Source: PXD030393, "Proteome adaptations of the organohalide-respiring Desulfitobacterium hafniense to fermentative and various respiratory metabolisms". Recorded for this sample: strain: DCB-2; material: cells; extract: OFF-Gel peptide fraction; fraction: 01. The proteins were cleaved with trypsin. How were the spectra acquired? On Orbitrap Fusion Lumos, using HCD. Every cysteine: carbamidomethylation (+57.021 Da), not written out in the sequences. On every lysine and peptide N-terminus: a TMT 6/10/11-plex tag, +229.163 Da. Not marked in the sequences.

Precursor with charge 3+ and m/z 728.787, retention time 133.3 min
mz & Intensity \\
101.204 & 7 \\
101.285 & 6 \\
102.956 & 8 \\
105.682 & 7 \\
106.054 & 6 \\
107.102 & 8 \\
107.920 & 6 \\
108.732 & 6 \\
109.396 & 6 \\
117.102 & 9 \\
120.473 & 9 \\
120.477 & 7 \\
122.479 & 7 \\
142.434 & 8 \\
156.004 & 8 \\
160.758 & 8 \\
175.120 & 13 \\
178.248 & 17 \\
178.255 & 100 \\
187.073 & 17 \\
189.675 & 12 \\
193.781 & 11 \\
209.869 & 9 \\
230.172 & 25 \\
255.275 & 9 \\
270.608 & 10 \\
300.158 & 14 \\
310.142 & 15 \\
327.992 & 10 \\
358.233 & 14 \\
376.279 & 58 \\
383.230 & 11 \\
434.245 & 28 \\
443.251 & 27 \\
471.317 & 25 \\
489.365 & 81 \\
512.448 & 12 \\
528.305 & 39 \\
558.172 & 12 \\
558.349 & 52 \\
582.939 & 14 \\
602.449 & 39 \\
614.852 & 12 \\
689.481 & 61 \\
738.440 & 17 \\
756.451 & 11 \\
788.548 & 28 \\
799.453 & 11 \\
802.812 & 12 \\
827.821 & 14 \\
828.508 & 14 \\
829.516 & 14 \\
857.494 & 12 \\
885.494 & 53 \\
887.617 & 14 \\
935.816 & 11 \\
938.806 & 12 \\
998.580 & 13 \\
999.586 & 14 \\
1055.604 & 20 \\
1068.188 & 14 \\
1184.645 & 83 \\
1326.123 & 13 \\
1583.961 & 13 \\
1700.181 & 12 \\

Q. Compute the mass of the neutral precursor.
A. By the relation M = (m/z − 1.00728) × 3, M is 2183.339 Da.

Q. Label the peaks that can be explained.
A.
- 376.279: y1 +K
- 489.365: y2 +L
- 602.449: y3 +I
- 689.481: y4 +S
- 788.548: y5 +V
- 887.617: y6 +V
- 358.233: b1 +Q
- 471.317: b2 +L
- 558.349: b3 +S
- 756.451: b5 +PT
- 885.494: b6 +E
- 998.580: b7 +L
- 1055.604: b8 +G
- 1184.645: b9 +E
- 738.440: b5-H2O
- 857.494: a6
- 187.073: int. GE
- 300.158: int. ELG
- 230.172: cleaved tag
- 999.586: b7 isotope

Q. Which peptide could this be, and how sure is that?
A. QLSPTELGEIVVSILK
Chance of being right: 99%
Next best: none

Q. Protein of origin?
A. DNA topoisomerase 1 (topA, B8FRH3), residues 500 to 515.